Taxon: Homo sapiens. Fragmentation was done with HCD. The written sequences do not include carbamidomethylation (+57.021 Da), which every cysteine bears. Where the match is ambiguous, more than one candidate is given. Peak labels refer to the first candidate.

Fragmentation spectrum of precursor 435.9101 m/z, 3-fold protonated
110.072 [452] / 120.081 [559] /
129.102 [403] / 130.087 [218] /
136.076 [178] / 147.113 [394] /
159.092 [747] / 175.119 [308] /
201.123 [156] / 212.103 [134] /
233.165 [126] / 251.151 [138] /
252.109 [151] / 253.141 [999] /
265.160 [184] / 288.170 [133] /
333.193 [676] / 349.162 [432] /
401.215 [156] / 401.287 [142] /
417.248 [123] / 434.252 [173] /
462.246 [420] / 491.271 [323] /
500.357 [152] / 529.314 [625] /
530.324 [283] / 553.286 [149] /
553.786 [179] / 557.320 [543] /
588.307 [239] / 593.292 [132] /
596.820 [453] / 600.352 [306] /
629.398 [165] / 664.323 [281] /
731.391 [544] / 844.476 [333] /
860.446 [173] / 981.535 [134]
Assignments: 110.072 immonium H, 129.102 y1-H2O, 130.087 y1-NH3, 147.113 y1, 159.092 immonium W, 212.103 PN internal, 251.151 HI internal, 252.109 NH internal, 265.160 y4^2+, 288.170 b5^2+, 333.193 y2, 349.162 PNH internal, 434.252 a4, 462.246 b4, 491.271 y8^2+, 529.314 y4, 557.320 b5-H2O, 588.307 y10-NH3^2+, 593.292 PNHIM internal, 596.820 y10^2+, 600.352 y5, 664.323 PNHIMA internal, 731.391 y6, 844.476 y7, 981.535 y8
Putative IDs:
- LPNHIMAPVWK - 0.99
Monoisotopic mass: 1304.7063 Da; Species: Homo sapiens; Precursor neutral mass: 1304.708 Da; Order taken from the database: P2-N3, P8-V9